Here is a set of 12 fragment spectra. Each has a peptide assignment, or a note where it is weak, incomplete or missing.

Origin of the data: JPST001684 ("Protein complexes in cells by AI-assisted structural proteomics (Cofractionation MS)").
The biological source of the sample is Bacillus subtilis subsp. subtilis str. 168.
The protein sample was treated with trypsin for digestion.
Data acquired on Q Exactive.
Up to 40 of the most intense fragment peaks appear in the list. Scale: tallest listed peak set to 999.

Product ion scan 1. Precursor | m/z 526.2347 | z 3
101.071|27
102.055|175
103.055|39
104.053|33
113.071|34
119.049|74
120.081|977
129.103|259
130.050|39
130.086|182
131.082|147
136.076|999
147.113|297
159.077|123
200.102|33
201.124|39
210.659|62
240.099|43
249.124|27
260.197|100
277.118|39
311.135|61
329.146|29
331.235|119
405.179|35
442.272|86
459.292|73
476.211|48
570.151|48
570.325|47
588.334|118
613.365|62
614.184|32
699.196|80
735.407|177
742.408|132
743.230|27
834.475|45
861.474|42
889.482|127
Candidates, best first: {"TGNDAMEVFEQALK and an aluminium ion in place of three protons (+23.958 Da), position not fixed by the fragments": "highly likely"}
Neutral mass: 1575.682 Da
Fragment ions:
mz,ion
120.081,immonium F
147.113,y1
129.103,y1-H2O
130.086,y1-NH3
735.407,y6
102.055,immonium E
131.082,a2
159.077,b2
331.235,y3
588.334,y5
260.197,y2
442.272,y4-NH3
459.292,y4
311.135,EQA-H2O internal
476.211,FEQA internal
570.325,y5-H2O
834.475,y7
277.118,FE internal
405.179,FEQ internal
104.053,immonium M
200.102,QA internal
614.184,b6
329.146,EQA internal
249.124,FE-CO internal
743.230,b7
101.071,immonium Q

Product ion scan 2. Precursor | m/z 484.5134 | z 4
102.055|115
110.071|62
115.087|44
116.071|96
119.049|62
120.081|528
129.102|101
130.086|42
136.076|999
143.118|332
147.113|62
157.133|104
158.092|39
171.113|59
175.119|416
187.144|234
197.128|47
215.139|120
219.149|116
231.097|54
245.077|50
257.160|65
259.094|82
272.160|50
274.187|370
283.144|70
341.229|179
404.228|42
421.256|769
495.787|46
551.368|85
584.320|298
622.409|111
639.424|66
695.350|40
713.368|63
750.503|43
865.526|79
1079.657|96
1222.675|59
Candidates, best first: {"ALRPIAKDE[+14.0157]VDEYFVR": "about even", "ALRPIAKDEVD[+14.0157]EYFVR": "less likely"}
Neutral mass: 1934.024 Da
Fragment ions (top candidate):
mz,ion
136.076,immonium Y
421.256,y3
120.081,immonium F
175.119,y1
274.187,y2
584.320,y4
341.229,b3
102.055,immonium E
622.409,b6
157.133,a2
551.368,b5
259.094,DE[+14.0157] internal
865.526,b8
257.160,y2-NH3
713.368,y5
1222.675,b11
231.097,DE[+14.0157]-CO internal
245.077,DE internal
495.787,b9-H2O 2+
750.503,b7
404.228,y3-NH3
695.350,y5-H2O
158.092,y1-NH3

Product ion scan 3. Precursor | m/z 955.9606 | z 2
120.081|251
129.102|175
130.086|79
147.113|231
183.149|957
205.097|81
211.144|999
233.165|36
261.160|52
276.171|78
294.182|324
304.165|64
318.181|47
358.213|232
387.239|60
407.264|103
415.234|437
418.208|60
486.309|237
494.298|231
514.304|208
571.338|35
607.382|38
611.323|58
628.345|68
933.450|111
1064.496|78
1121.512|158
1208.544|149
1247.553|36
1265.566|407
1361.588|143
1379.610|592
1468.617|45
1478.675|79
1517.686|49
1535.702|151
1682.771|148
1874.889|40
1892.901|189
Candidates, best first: {"LFGVNGSGM[+15.9949]HC[+71.0371]NLSLFK": "highly likely"}
Neutral mass: 1909.907 Da
Fragment ions:
mz,ion
294.182,y2
120.081,immonium F
147.113,y1
494.298,y4
129.102,y1-H2O
407.264,y3
130.086,y1-NH3
276.171,y2-H2O
261.160,b2
318.181,b3
607.382,y5
233.165,a2

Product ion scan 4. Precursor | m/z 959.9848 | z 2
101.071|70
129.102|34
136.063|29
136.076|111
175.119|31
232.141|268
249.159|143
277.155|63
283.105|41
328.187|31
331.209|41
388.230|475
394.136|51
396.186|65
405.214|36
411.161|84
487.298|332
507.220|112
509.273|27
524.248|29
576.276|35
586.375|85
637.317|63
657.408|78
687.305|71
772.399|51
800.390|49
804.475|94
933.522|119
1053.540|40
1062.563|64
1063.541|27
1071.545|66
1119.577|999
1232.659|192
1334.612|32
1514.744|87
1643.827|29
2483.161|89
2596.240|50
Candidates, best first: {"LYQNGQ[-17.0265]IGEEFAVVGVGR": "more likely than not", "LYQN[-17.0265]GQIGEEFAVVGVGR": "less likely"}
Neutral mass: 1917.955 Da
Fragment ions (top candidate):
mz,ion
1119.577,y11
388.230,y4
487.298,y5
232.141,y2
1232.659,y12
249.159,a2
933.522,y9
136.076,immonium Y
804.475,y8
1514.744,y15
586.375,y6
411.161,QNGQ[-17.0265] internal
657.408,y7
687.305,b6
101.071,immonium Q
396.186,NGQ[-17.0265]I internal
1062.563,y10
277.155,b2
772.399,a7
800.390,b7
283.105,NGQ[-17.0265] internal
331.209,y3
405.214,b3
576.276,b5
175.119,y1

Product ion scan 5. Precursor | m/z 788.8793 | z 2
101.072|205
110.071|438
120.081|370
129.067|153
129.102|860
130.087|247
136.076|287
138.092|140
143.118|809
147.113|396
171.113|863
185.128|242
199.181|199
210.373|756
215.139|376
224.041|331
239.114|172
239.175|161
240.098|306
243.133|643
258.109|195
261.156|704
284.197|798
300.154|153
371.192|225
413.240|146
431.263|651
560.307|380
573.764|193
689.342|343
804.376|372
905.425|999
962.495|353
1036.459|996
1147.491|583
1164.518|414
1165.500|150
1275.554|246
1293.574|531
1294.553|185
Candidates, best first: {"GLIQ[+0.9840]QMTDEEGLNK": "almost certain"}
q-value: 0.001 | Neutral mass: 1575.744 Da
Fragment ions:
mz,ion
905.425,y8
1036.459,y9
171.113,b2
129.102,y1-H2O
143.118,a2
284.197,b3
261.156,y2
431.263,y4
243.133,IQ[+0.9840] internal
1147.491,y10-NH3
1293.574,y11
1164.518,y10
147.113,y1
560.307,y5
215.139,IQ[+0.9840]-CO internal
804.376,y7
689.342,y6
130.087,y1-NH3
1275.554,y11-H2O
371.192,IQ[+0.9840]Q internal
101.072,immonium Q
258.109,Q[+0.9840]Q internal
573.764,y10-H2O 2+
300.154,EGL internal
413.240,b4

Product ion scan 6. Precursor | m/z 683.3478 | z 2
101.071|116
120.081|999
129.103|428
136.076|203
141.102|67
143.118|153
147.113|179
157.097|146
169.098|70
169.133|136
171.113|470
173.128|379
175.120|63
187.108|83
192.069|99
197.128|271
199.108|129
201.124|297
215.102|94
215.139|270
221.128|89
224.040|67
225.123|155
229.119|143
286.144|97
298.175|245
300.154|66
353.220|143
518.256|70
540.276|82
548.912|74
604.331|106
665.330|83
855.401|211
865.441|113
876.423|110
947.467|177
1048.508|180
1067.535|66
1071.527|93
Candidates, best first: {"VAFTAE[+14.0157]EAVESAK": "about even", "VAFTAEE[+14.0157]AVESAK": "about even"}
Neutral mass: 1364.681 Da
Fragment ions (top candidate):
mz,ion
120.081,immonium F
171.113,b2
129.103,y1-H2O
201.124,y2-NH3
1048.508,y10
147.113,y1
947.467,y9
143.118,a2
876.423,y8
604.331,y6
300.154,EAV internal

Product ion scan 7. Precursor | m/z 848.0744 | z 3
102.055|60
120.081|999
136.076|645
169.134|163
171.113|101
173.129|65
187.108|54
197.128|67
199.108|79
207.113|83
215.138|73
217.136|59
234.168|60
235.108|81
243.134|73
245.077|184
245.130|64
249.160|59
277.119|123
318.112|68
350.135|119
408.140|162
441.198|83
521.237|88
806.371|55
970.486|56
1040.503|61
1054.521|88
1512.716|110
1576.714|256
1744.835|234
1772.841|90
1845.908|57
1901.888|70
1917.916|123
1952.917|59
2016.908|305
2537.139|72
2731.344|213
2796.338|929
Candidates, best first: no confident match
Neutral mass: 2541.201 Da

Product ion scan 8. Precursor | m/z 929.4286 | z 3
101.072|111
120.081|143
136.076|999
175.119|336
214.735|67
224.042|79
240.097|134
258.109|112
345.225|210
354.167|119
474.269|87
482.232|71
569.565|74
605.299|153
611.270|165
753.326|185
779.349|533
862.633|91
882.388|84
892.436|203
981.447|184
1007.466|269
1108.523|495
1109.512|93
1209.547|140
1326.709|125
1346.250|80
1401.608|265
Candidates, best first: {"LPSFPTPDGTSADDYLTDIC[+71.0371]MEGLR as its M+1 isotope": "highly likely"}
Neutral mass: 2785.264 Da (M+1 peak)
Fragment ions:
mz,ion
136.076,immonium Y
779.349,y6
1108.523,y9
175.119,y1
1007.466,y8
1401.608,b14
345.225,y3
892.436,y7
605.299,y5
120.081,immonium F
474.269,y4

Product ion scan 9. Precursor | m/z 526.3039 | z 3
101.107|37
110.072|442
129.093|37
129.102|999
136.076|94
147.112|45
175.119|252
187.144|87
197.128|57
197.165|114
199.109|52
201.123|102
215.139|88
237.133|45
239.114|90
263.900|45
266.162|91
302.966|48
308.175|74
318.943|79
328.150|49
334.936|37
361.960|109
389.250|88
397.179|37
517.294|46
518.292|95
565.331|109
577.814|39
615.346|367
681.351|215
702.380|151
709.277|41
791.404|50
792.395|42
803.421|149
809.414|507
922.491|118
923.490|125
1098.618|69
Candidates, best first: not identified
Neutral mass: 1575.890 Da

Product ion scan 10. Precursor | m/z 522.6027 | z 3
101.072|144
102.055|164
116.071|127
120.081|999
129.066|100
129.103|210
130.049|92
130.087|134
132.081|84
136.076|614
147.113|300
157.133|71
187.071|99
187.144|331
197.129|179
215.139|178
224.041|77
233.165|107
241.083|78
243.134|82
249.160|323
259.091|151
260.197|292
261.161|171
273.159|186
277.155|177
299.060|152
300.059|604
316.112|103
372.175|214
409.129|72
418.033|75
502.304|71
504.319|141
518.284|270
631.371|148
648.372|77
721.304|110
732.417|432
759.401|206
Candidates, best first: unknown
Neutral mass: 1564.786 Da

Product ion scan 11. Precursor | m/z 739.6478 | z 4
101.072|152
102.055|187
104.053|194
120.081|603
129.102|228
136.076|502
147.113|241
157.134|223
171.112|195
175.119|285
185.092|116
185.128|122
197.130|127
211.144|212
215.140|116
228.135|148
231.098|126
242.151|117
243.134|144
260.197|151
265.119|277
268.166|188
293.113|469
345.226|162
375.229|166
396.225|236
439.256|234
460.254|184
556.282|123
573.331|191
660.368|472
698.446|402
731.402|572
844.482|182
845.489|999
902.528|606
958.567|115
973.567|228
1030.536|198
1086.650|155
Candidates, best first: {"DRVQSILSMLTTTSTSYLLLASLDVAR as its M+1 isotope": "highly likely", "EYIPAVQAGLEDALENGVLAGFPLIDIK": "less likely", "DRVQ[+0.9840]SILSMLTTTSTSYLLLASLDVAR": "less likely"}
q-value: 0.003 | Neutral mass: 2954.562 Da (M+1 peak)
Fragment ions (top candidate):
mz,ion
845.489,y8 13C
731.402,y7
136.076,immonium Y
660.368,y6
175.119,y1
1030.536,b9
104.053,immonium M
573.331,y5
460.254,y4
844.482,y8
345.226,y3
101.072,immonium Q

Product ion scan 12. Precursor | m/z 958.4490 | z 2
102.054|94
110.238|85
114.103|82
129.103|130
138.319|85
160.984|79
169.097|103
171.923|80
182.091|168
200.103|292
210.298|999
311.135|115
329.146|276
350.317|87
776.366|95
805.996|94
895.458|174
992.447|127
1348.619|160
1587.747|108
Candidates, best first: {"QAEPAAQEVSEEAQSE[+14.0157]AK": "less likely", "QAEPAAQEVSEE[+14.0157]AQSEAK": "less likely", "QAEPAAQEVSE[+14.0157]EAQSEAK": "less likely"}
Neutral mass: 1914.883 Da
Fragment ions (top candidate):
mz,ion
200.103,b2
329.146,b3
182.091,b2-H2O
1348.619,y12
129.103,y1-H2O
992.447,y9
311.135,b3-H2O
1587.747,y15
776.366,y7
102.054,immonium E